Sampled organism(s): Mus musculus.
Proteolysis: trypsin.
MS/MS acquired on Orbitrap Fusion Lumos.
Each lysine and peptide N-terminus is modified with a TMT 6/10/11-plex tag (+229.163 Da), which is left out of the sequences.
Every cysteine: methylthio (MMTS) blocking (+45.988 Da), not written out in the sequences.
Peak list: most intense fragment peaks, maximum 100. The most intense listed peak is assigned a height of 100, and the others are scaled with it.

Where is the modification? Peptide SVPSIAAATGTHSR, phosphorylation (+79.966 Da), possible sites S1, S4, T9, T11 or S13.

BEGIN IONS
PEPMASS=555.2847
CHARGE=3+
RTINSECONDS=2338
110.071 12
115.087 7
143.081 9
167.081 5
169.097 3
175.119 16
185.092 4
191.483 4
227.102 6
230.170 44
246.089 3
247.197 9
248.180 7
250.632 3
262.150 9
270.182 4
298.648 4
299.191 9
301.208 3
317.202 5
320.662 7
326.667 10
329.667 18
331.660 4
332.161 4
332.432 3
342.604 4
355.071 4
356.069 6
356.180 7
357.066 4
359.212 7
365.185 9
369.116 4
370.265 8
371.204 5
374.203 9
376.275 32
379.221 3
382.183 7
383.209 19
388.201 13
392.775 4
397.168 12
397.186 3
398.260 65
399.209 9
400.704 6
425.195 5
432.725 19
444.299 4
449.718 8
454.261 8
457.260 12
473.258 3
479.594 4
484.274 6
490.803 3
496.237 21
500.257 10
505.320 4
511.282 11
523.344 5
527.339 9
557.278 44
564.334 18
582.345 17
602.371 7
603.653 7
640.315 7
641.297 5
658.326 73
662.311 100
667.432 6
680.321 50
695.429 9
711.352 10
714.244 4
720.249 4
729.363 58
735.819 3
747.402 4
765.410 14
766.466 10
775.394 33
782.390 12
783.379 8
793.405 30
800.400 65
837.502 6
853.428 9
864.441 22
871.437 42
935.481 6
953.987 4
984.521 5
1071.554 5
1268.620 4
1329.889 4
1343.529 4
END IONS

S1 is the modified position, so the peptide reads S[Phospho]VPSIAAATGTHSR. b1 at 397.168, b2 at 496.237 and y11 at 1071.554 can be matched with the modification on S1, but not with it on S4. Evidence: y6 at 658.326, y7 at 729.363 and y8 at 800.400. Fits S1. Does not fit T9. Putting the modification on S1 matches y6 at 658.326, y7 at 729.363 and y8 at 800.400; putting it on T11 does not.

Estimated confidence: 99%
Fragment matches: 110.071 -> Imm-H, 115.087 -> internal-AA-CO, 143.081 -> internal-AA, 167.081 -> internal-PS-H2O, 175.119 -> y1, 185.092 -> internal-PS, 230.170 -> tag ion, 250.632 -> y4^2+, 262.150 -> y2, 320.662 -> y6-H2O^2+, 329.667 -> y6^2+, 356.180 -> y7-H2O^2+, 365.185 -> y7^2+, 382.183 -> y3-NH3, 397.168 -> b1, 398.260 -> b2-H3PO4, 399.209 -> y3, 400.704 -> y8^2+, 496.237 -> b2, 500.257 -> y4, 557.278 -> y5, 582.345 -> b4-H3PO4, 640.315 -> y6-H2O, 641.297 -> y6-NH3, 658.326 -> y6, 662.311 -> b4-H2O, 680.321 -> b4, 695.429 -> b5-H3PO4, 711.352 -> y7-H2O, 729.363 -> y7, 765.410 -> a5, 766.466 -> b6-H3PO4, 775.394 -> b5-H2O, 782.390 -> y8-H2O, 783.379 -> y8-NH3, 793.405 -> b5, 800.400 -> y8, 837.502 -> b7-H3PO4, 853.428 -> y9-H2O, 864.441 -> b6, 871.437 -> y9, 935.481 -> b7, 984.521 -> y10, 1071.554 -> y11